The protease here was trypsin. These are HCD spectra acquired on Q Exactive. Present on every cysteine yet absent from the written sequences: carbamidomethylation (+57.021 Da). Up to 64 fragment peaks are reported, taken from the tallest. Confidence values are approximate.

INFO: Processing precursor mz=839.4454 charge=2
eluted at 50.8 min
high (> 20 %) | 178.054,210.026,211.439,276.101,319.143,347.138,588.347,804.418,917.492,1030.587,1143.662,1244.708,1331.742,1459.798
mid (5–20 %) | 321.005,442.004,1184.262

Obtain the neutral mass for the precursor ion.
With 1.00728 as the proton mass, (m/z − 1.00728) × 2 = 1676.876 Da.

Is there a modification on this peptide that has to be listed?
Yes, the peptide bears oxidation on M2.

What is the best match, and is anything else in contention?
AM(ox)GASTILITDVVQSR
Est. probability: 0.99
Runners-up: none close

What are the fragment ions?
- y5, 588.347
- y7, 804.418
- y8, 917.492
- y9, 1030.587
- y10, 1143.662
- y11, 1244.708
- y12, 1331.742
- y14, 1459.798
- b3, 276.101
- b4, 347.138
- a4, 319.143